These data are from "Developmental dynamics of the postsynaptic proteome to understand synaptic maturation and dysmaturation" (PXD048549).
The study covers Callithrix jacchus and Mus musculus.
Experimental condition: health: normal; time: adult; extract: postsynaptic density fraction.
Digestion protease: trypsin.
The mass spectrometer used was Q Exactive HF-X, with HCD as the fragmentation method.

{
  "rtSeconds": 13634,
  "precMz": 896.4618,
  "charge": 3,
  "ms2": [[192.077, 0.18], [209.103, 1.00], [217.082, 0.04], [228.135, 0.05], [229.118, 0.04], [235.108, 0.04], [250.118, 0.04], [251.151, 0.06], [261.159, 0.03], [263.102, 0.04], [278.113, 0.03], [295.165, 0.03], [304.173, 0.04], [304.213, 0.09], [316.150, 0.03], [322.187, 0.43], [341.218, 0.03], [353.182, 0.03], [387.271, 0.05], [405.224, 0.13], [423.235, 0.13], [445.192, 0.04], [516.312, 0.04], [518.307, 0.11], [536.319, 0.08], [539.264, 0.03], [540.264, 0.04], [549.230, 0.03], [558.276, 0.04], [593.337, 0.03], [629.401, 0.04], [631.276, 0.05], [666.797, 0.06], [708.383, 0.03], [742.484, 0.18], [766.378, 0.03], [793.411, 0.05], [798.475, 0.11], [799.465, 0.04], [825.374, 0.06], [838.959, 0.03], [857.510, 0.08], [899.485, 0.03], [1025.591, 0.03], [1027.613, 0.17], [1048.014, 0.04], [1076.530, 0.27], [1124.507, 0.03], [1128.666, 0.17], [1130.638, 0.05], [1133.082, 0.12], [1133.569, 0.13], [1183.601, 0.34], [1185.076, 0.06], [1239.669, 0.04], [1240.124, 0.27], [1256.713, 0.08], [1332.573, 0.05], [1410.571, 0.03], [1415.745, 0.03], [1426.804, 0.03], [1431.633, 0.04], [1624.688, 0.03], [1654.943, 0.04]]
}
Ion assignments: 387.271 -> y3; 516.312 -> y4; 629.401 -> y5; 742.484 -> y6; 857.510 -> y7; 1027.613 -> y9; 1128.666 -> y10; 1256.713 -> y11; 1426.804 -> y13; 1654.943 -> y15; 1048.014 -> y19^2; 1076.530 -> y20^2; 1133.082 -> y21^2; 1183.601 -> y22^2; 1240.124 -> y23^2; 209.103 -> b2; 322.187 -> b3; 423.235 -> b4; 536.319 -> b5; 593.337 -> b6; 631.276 -> b12^2; 1332.573 -> b13; 666.797 -> b13^2; 1431.633 -> b14; 304.173 -> b3-H2O; 405.224 -> b4-H2O; 518.307 -> b5-H2O; 228.135 -> internal VQ; 229.118 -> internal VE; 251.151 -> internal HI
Peptide call: AHITLGC(+58.01)AADVEAVQTGLDLLEIVR with a sodium ion in place of a proton (+21.982 Da) (unlocalised) [90%]
Neutral mass: 2686.364 Da